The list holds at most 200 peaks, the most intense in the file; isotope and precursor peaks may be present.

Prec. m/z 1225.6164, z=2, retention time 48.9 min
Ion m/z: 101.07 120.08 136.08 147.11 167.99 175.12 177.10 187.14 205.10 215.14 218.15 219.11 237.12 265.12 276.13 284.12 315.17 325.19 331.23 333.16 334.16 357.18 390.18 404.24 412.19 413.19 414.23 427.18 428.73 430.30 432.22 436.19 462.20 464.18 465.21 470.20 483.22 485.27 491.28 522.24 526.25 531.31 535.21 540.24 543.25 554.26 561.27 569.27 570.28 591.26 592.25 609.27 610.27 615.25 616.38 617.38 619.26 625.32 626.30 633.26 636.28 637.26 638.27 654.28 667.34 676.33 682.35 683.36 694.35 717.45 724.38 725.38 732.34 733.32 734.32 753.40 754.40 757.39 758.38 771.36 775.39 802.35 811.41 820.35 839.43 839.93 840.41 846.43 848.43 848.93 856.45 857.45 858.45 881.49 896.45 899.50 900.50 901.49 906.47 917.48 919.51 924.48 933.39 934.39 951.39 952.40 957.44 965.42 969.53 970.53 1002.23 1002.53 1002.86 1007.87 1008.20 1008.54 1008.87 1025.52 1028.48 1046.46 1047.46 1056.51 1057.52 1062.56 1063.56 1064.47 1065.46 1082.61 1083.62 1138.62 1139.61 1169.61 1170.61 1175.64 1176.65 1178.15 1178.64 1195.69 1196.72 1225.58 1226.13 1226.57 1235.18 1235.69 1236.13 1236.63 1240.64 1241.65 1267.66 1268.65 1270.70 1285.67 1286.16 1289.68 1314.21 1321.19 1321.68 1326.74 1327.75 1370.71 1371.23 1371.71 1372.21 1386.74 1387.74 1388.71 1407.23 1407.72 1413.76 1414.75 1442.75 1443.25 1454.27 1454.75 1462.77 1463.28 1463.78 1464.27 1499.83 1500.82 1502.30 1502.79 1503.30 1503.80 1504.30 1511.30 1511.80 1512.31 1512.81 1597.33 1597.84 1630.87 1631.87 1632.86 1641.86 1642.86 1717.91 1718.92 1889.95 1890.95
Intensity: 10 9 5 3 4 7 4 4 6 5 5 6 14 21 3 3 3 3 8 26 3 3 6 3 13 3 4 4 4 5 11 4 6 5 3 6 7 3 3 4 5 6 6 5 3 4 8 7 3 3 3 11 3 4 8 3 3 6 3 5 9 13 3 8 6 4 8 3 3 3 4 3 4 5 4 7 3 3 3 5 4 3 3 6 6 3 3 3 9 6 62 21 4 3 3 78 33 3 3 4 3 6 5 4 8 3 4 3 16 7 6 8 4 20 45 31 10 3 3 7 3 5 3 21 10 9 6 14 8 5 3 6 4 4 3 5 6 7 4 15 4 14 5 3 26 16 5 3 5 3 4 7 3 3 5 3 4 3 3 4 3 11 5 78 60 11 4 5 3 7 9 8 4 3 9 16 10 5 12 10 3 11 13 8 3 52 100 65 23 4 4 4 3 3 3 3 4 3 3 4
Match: GFQVEGDSMLPNLYPGEWVLAK, very likely, 90%
Modifications: none | Chemical formula: C113H168N26O33S | Monoisotopic mass: 2449.1988 Da | Mass error: +7.9 ppm | Intensity explained: 30% | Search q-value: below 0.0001 | Protein: Helix-turn-helix domain protein (Celly_2786, F0RB26) | Residues: 137-158 | Species: Cellulophaga lytica | Observed mass: 2449.218 Da
Fragment annotation: 101.07 [immonium Q] | 120.08 [immonium F] | 136.08 [immonium Y] | 147.11 [y1] | 177.10 [a2] | 205.10 [b2] | 218.15 [y2] | 284.12 [int PGE] | 325.19 [int LPN] | 331.23 [y3] | 333.16 [b3] | 334.16 [b3 isotope] | 357.18 [int QVE] | 430.30 [y4] | 432.22 [b4] | 470.20 [int PGEW] | 561.27 [b5] | 569.27 [int PGEWV] | 570.28 [int PGEWV isotope] | 616.38 [y5] | 617.38 [y5 isotope] | 682.35 [int PGEWVL] | 683.36 [int PGEWVL isotope] | 733.32 [b7] | 734.32 [b7 isotope] | 820.35 [b8] | 881.49 [y8-H2O] | 899.50 [y8] | 900.50 [y8 isotope] | 951.39 [b9] | 952.40 [b9 isotope] | 1046.46 [b10-H2O] | 1047.46 [b10-H2O isotope] | 1062.56 [y9] | 1063.56 [y9 isotope] | 1064.47 [b10] | 1175.64 [y10] | 1176.65 [y10 isotope] | 1289.68 [y11] | 1386.74 [y12] | 1387.74 [y12 isotope] | 1499.83 [y13] | 1500.82 [y13 isotope] | 1630.87 [y14] | 1631.87 [y14 isotope] | 1717.91 [y15] | 1718.92 [y15 isotope] | 1889.95 [y17] | 1890.95 [y17 isotope]
Looks chimeric with: TYFAGNPPSNSALGSITIEINNSMILLPNNPMKR (3+, m/z 1225.63): 175.12 [y1] | 265.12 [b2] | 412.19 [b3] | 483.22 [b4] | 531.31 [y4] | 540.24 [b5] | 856.45 [y7] | 969.53 [y8] | 1082.61 [y9] | 1326.74 [y11] | 1413.76 [y12] | 1641.86 [y14]

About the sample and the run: The study's record names Cellulophaga lytica and Pseudosulfitobacter pseudonitzschiae. Digest: trypsin. The spectra come from Orbitrap Exploris 480, and fragmentation was by HCD.